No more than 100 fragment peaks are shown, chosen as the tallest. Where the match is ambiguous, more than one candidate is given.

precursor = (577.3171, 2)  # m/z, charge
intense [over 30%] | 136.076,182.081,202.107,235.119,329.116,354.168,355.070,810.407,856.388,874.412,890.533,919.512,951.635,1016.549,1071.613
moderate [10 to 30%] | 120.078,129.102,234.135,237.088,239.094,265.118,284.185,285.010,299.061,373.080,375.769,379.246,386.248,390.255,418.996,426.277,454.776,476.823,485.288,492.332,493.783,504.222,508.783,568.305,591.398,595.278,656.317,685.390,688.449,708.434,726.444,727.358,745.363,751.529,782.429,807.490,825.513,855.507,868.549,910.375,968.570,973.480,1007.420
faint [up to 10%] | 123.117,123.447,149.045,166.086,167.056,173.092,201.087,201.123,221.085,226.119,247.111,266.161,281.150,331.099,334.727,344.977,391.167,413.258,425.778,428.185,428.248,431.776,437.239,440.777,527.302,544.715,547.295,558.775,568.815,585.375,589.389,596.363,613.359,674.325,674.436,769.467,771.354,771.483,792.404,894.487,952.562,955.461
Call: HPHKIIVM(+15.99)Y
Certainty: 99%
Chemical formula: C54H84N14O12S
Calculated mass: 1152.6114 Da
Share of listed intensity explained: 29%
Backbone bonds with an ion: 6 of 8
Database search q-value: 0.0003
Neutral mass: 1152.620 Da
Identified fragments: {"136.076": "imm(Y)", "182.081": "y1", "235.119": "b2", "265.118": "y2-CH4SO", "329.116": "y2", "354.168": "b3-H2O", "379.246": "int(HKI)", "413.258": "b7++", "428.185": "y3", "492.332": "int(HKII)", "508.783": "y8++", "568.305": "precursor-H2O++", "613.359": "b5", "688.449": "int(PHKIIV)", "708.434": "b6-H2O", "726.444": "b6", "825.513": "b7", "855.507": "y7-CH4SO", "919.512": "y7", "952.562": "y8-CH4SO", "1016.549": "y8"}

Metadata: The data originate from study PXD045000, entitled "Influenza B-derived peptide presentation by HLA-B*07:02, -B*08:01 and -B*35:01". Organism: Homo sapiens. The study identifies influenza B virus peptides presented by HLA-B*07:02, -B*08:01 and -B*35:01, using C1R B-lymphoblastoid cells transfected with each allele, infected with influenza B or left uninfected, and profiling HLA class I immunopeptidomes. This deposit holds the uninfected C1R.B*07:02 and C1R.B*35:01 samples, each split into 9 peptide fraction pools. The sample: strain: C1R.B*35:01; material: B-lymphoblastoid cells; genotype: transfected with HLA-B*35:01; treatment: uninfected; extract: HLA class I peptides immunopurified with W6/32 antibody; fraction: pool 8. The peptides were analyzed without enzymatic digestion. Acquisition instrument: Q Exactive.